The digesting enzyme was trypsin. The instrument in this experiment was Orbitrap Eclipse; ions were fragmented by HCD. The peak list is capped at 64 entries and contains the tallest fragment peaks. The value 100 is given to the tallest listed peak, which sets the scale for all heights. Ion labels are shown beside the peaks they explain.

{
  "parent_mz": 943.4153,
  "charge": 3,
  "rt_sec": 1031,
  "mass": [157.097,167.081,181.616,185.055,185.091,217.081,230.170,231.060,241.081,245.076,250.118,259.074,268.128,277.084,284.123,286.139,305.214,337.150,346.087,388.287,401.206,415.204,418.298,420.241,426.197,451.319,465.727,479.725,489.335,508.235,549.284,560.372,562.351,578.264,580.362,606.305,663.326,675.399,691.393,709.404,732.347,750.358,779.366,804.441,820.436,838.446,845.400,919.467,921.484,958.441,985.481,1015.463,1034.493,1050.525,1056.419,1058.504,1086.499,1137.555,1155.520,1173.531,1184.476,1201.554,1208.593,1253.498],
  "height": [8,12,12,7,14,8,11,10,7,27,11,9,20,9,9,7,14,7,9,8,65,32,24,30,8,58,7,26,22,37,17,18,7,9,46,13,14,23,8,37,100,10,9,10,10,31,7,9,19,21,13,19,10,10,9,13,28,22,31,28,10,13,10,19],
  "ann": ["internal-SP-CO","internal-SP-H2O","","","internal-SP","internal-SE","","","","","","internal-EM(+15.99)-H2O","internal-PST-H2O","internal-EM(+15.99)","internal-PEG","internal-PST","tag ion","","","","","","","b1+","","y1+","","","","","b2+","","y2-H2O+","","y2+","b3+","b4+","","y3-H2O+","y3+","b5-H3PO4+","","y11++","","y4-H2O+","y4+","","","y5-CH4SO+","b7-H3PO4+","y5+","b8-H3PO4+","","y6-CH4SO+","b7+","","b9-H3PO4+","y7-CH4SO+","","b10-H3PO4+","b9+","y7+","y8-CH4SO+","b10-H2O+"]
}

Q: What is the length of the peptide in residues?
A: Residues: 21.

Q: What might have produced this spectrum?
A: (+304.21)-DEGGS(+79.97)PEGASPSTASEM(+15.99)EEEK(+304.21), 0.99

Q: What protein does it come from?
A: Patatin-like phospholipase domain-containing protein 6 (PNPLA6, Q8IY17), residues 1335 to 1355.

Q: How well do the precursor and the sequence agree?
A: The deviation from the calculated m/z of 943.4153 is 0.0 ppm.

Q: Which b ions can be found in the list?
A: b1, b2, b3, b4, b7 and b9.